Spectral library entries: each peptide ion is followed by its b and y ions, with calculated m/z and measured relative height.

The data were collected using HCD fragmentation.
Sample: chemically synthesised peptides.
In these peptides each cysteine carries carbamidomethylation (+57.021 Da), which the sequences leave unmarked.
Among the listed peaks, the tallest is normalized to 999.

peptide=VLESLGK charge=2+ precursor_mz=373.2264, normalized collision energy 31
[147.113,230] (y1)
[204.134,999] (y2)
[213.160,207] (b2)
[317.218,371] (y3)
[323.692,12] (y6 2+)
[342.202,6] (b3)
[404.250,510] (y4)
[533.293,758] (y5)
[646.377,568] (y6)

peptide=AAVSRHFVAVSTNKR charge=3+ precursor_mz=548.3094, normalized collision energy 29
[143.081,97] (b2)
[175.119,253] (y1)
[242.150,34] (b3)
[303.172,120] (y5 2+)
[311.675,124] (b6 2+)
[352.706,110] (y6 2+)
[385.209,886] (b7 2+)
[388.225,124] (y7 2+)
[434.743,876] (b8 2+)
[437.759,107] (y8 2+)
[470.262,999] (b9 2+)
[485.283,52] (b5)
[511.293,49] (y9 2+)
[518.305,169] (y4)
[519.796,190] (b10 2+)
[563.312,81] (b11 2+)
[605.337,732] (y5)
[622.342,376] (b6)
[670.857,37] (b13 2+)
[701.389,328] (y12 2+)
[704.405,427] (y6)
[734.905,39] (b14 2+)
[750.923,439] (y13 2+)
[769.410,136] (b7)
[775.442,884] (y7)
[786.442,102] (y14 2+)
[868.479,98] (b8)
[874.510,196] (y8)
[939.516,130] (b9)

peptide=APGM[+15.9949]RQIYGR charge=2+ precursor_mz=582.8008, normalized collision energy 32
[169.097,141] (b2)
[175.119,999] (y1)
[226.119,96] (b3)
[232.140,251] (y2)
[395.204,208] (y3)
[396.727,153] (y6 2+)
[498.756,203] (y8 2+)
[508.288,833] (y4)
[529.255,111] (b5)
[547.282,232] (y9 2+)
[636.346,412] (y5)
[770.398,97] (b7)
[990.483,248] (b9)

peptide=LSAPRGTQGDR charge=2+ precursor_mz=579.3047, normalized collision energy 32
[175.119,999] (y1)
[201.123,113] (b2)
[347.167,34] (y3)
[443.728,179] (y8 2+)
[475.226,30] (y4)
[479.247,95] (y9 2+)
[492.249,22] (b10 2+)
[522.763,74] (y10 2+)
[525.314,76] (b5)
[576.274,26] (y5)
[633.295,196] (y6)
[683.383,27] (b7)
[811.442,62] (b8)
[868.464,36] (b9)
[983.490,843] (b10)

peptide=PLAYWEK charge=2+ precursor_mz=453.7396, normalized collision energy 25
[147.113,140] (y1)
[211.144,374] (b2)
[276.155,67] (y2)
[282.181,105] (b3)
[445.245,85] (b4)
[462.235,99] (y3)
[625.298,143] (y4)
[631.324,43] (b5)
[696.335,999] (y5)
[760.366,55] (b6)
[809.419,509] (y6)

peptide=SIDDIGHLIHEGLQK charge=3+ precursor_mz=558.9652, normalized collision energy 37
[147.113,353] (y1)
[201.123,922] (b2)
[275.171,247] (y2)
[316.150,186] (b3)
[356.193,83] (y6 2+)
[388.255,90] (y3)
[431.177,145] (b4)
[445.277,578] (y4)
[469.277,49] (y8 2+)
[537.806,497] (y9 2+)
[544.261,638] (b5)
[551.288,58] (b10 2+)
[566.317,556] (y10 2+)
[574.320,515] (y5)
[622.859,441] (y11 2+)
[644.320,50] (b12 2+)
[680.373,230] (y12 2+)
[711.378,999] (y6)
[737.886,825] (y13 2+)
[794.428,33] (y14 2+)
[824.462,846] (y7)
[851.426,37] (b8)
[937.547,676] (y8)
[964.510,31] (b9)
[1074.605,126] (y9)
[1131.627,277] (y10)
[1244.711,26] (y11)

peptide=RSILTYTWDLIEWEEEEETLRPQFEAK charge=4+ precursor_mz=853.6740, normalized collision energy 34
[147.113,148] (y1)
[218.150,319] (y2)
[244.140,31] (b2)
[347.193,62] (y3)
[357.224,59] (b3)
[418.237,61] (b7 2+)
[470.309,196] (b4)
[494.261,99] (y4)
[545.306,41] (y9 2+)
[568.790,110] (b9 2+)
[571.356,255] (b5)
[609.828,46] (y10 2+)
[625.332,38] (b10 2+)
[674.349,85] (y11 2+)
[719.372,308] (y6)
[734.420,350] (b6)
[738.870,141] (y12 2+)
[746.396,15] (b12 2+)
[803.391,265] (y13 2+)
[835.467,502] (b7)
[867.913,311] (y14 2+)
[875.473,161] (y7)
[960.952,434] (y15 2+)
[988.557,83] (y8)
[1021.547,75] (b8)
[1025.474,345] (y16 2+)
[1082.016,146] (y17 2+)
[1089.605,138] (y9)
[1136.573,999] (b9)
[1138.558,226] (y18 2+)
[1196.071,45] (y19 2+)
[1218.648,81] (y10)
[1249.658,410] (b10)
[1347.690,115] (y11)
[1362.742,75] (b11)
[1459.714,41] (b23 2+)
[1476.733,80] (y12)
[1491.784,100] (b12)
[1605.776,72] (y13)
[1734.818,37] (y14)

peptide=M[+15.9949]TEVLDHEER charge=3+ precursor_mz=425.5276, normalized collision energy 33
[175.119,246] (y1)
[249.090,84] (b2)
[285.635,720] (y4 2+)
[304.162,409] (y2)
[343.149,569] (y5 2+)
[378.133,37] (b3)
[399.691,999] (y6 2+)
[433.204,487] (y3)
[449.225,622] (y7 2+)
[477.201,17] (b4)
[513.746,235] (y8 2+)
[564.270,41] (y9 2+)
[570.263,819] (y4)
[685.290,779] (y5)
[705.312,29] (b6)
[798.374,547] (y6)
[897.442,109] (y7)
[1026.485,8] (y8)

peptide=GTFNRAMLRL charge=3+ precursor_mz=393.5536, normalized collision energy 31
[132.102,646] (y1)
[288.203,439] (y2)
[380.237,198] (y6 2+)
[401.287,800] (y3)
[437.258,597] (y7 2+)
[510.792,999] (y8 2+)
[603.365,372] (y5)

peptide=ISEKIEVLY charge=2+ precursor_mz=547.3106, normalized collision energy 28
[182.081,954] (y1)
[201.123,89] (b2)
[295.165,315] (y2)
[330.166,10] (b3)
[350.697,26] (b6 2+)
[394.234,8] (y3)
[400.232,87] (b7 2+)
[447.253,2] (y7 2+)
[456.774,23] (b8 2+)
[458.261,73] (b4)
[523.276,5] (y4)
[571.345,102] (b5)
[636.360,3] (y5)
[700.388,214] (b6)
[764.455,29] (y6)
[799.456,999] (b7)
[893.498,81] (y7)
[912.540,412] (b8)
[980.530,146] (y8)